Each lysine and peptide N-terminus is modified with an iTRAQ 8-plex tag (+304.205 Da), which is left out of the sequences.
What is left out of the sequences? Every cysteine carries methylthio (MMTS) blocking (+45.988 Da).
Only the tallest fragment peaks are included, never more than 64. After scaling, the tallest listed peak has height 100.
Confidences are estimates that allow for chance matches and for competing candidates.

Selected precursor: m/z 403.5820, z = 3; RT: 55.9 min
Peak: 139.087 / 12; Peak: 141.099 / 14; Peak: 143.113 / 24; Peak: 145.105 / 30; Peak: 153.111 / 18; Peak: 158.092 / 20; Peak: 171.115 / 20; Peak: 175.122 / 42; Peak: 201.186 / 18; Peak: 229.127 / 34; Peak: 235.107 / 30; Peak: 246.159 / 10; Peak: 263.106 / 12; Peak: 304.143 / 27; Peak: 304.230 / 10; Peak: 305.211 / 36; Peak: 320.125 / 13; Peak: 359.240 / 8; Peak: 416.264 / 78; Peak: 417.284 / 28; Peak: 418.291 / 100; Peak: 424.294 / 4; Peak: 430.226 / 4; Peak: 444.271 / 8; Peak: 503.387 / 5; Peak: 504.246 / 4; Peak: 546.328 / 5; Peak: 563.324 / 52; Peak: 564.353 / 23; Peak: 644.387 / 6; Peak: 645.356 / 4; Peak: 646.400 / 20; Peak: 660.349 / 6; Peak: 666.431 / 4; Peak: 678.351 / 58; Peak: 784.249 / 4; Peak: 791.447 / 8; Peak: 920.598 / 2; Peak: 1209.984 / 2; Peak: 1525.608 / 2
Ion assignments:
y1-NH3 158.09
y1 175.12
y2-NH3 229.13
y2 246.16
intact tag 305.21
internal DFG 320.13
y3 359.24
y4 416.26
b1 418.29
a2 503.39
y5 563.32
b3 646.40
y6-H2O 660.35
y6 678.35
y7 791.45
Proposed peptide: ILDFGLAR
Estimated confidence: long shot
Could also be: LIDFGLAR (long shot); IIDFGLAR (long shot)
I/L variants: identical fragment masses.
Measured neutral mass: 1207.724 Da

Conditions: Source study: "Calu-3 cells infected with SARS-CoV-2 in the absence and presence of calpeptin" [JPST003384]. This sample is of Homo sapiens origin. The sample: strain: Calu-3; material: cells. Proteolysis was carried out with trypsin. MS instrument: TripleTOF 5600.